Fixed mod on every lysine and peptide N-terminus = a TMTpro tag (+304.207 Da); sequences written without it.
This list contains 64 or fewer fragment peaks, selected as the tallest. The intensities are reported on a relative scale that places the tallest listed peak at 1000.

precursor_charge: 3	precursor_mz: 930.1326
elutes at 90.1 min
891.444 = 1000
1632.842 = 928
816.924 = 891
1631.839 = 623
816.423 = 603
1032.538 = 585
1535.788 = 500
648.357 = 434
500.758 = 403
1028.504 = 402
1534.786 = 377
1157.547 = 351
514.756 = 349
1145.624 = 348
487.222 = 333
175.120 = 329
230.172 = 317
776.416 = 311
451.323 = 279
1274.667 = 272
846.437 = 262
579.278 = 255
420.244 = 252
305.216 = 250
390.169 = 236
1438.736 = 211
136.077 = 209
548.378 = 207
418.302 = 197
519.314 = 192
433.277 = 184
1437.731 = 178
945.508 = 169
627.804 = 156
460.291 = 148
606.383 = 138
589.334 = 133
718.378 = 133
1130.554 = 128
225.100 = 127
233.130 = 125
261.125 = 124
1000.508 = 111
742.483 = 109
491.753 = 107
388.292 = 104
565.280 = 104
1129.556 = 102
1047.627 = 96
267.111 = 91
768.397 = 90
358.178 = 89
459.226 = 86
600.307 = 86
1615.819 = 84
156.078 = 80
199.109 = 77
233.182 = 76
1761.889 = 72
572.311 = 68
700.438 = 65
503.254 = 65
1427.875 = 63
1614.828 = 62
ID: DVEQDHEPPYEISVQEEITAR (prob. 99%)
PTMs: only the fixed ones
Chemical formula: C114[13C]7H187N29[15N]2O44
Calculated mass: 2787.3524 Da
Intensity explained: 80%
Backbone bonds with an ion: 18 of 20
Protein: 4'-phosphopantetheine phosphatase (Pank4, Q80YV4)
Organism: Mus musculus
Order taken from the database: I18-A20
Peaks accounted for: 891.444 [b5] | 1632.842 [y14 isotope] | 816.924 [y14 2+ isotope] | 1631.839 [y14] | 816.423 [y14 2+] | 1032.538 [y9] | 1535.788 [y13 isotope] | 648.357 [b3] | 1028.504 [b6] | 1534.786 [y13] | 1157.547 [b7] | 514.756 [b6 2+] | 1145.624 [y10] | 487.222 [int. EPPY] | 175.120 [y1] | 776.416 [b4] | 1274.667 [y11] | 846.437 [y7] | 579.278 [b7 2+] | 420.244 [b1] | 305.216 [cleaved tag] | 390.169 [int. PYE] | 1438.736 [y12 isotope] | 136.077 [imm Y] | 519.314 [b2] | 1437.731 [y12] | 945.508 [y8] | 627.804 [b8 2+] | 460.291 [y4] | 589.334 [y5] | 718.378 [y6] | 1130.554 [a7 isotope] | 233.130 [int. PY-CO] | 261.125 [int. PY] | 1000.508 [a6] | 1129.556 [a7] | 267.111 [int. HE] | 358.178 [int. PPY] | 600.307 [int. PPYEI] | 572.311 [y5-NH3] | 503.254 [int. PYEI]

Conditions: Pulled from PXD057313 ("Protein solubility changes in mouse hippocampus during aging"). Biological source: Mus musculus. Sample conditions: run type: fraction series; material: hippocampus; fraction: 13. Digestion of the proteins employed trypsin. Acquired on Orbitrap Exploris 480 with HCD.